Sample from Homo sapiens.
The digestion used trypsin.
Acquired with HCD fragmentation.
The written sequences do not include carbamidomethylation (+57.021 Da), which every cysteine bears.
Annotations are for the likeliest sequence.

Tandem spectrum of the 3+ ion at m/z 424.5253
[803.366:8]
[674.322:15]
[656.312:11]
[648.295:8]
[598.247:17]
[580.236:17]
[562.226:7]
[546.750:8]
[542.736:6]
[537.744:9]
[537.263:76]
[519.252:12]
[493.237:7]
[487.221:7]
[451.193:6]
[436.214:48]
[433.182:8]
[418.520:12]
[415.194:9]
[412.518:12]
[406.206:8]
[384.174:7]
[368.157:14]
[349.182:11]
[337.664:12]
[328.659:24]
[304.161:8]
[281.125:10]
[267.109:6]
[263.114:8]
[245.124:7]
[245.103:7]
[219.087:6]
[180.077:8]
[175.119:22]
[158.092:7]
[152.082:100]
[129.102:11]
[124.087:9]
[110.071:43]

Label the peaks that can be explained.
{"152.082": "a(1)", "537.263": "y(5)", "436.214": "y(4)", "110.071": "imm. H", "328.659": "y(6)-H2O++", "175.119": "y(1)", "598.247": "b(5)", "580.236": "b(5)-H2O", "674.322": "y(6)", "368.157": "b(3)", "337.664": "y(6)++", "418.520": "prec-H2O+++", "519.252": "y(5)-H2O", "656.312": "y(6)-H2O", "349.182": "y(3)", "281.125": "b(2)", "537.744": "y(10)-H2O++", "263.114": "b(2)-H2O", "546.750": "y(10)++", "803.366": "y(7)", "180.077": "b(1)", "245.124": "y(2)-NH3", "487.221": "y(9)-H2O++", "158.092": "y(1)-NH3", "451.193": "b(4)-H2O", "267.109": "internal-EH"}

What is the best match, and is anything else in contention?
[+42.0106]-HTSTEHTSSSR
Estimated probability: 99%

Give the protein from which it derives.
Complement component C7 (C7, P10643), residues 210 to 220.

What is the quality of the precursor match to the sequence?
m/z calculated: 424.5252. Resulting error: +0.2 ppm.

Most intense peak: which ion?
m/z 152.082 corresponds to a(1), i.e. the first residue (H), charge 1+, minus CO.

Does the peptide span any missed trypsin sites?
Missed sites: 0.